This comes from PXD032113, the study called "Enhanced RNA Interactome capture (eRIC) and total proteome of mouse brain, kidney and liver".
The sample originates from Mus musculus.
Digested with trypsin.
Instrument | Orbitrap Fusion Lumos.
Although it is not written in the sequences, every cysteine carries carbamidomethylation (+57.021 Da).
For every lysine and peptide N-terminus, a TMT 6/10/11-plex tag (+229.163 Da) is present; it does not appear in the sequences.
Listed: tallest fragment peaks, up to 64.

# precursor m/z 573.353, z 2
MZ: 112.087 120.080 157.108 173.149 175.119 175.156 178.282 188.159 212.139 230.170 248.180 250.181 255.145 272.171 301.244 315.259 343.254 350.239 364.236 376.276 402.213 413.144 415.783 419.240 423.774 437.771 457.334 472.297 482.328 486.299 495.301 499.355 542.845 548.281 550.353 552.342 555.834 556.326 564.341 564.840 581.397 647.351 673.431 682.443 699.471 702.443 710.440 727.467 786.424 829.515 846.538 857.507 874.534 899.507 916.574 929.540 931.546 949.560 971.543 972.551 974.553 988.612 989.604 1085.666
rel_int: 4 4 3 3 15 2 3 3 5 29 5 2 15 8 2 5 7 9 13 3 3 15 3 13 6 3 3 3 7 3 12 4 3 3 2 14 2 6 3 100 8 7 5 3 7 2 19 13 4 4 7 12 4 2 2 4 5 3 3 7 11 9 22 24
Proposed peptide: LRVEFPR
How sure: 99%
Competing matches: none
Modifications: only the fixed ones | Theoretical neutral mass: 1144.6920 Da | Intensity explained: 60% | Backbone bonds with an ion: 6 of 6 | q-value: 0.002 | Neutral mass: 1144.691 Da
Ion assignments: 112.087 -> immonium R-NH3 | 120.080 -> immonium F | 157.108 -> y1-H2O | 175.119 -> y1 | 230.170 -> cleaved tag | 255.145 -> y2-NH3 | 272.171 -> y2 | 315.259 -> a1 | 343.254 -> b1 | 364.236 -> b4^2+ | 402.213 -> y3-NH3 | 419.240 -> y3 | 437.771 -> b5^2+ | 482.328 -> b2-NH3 | 486.299 -> b6^2+ | 499.355 -> b2 | 548.281 -> y4 | 564.840 -> p-NH3^2+ | 581.397 -> b3-NH3 | 647.351 -> y5 | 699.471 -> a4 | 710.440 -> b4-NH3 | 727.467 -> b4 | 786.424 -> y6-NH3 | 846.538 -> a5 | 857.507 -> b5-NH3 | 874.534 -> b5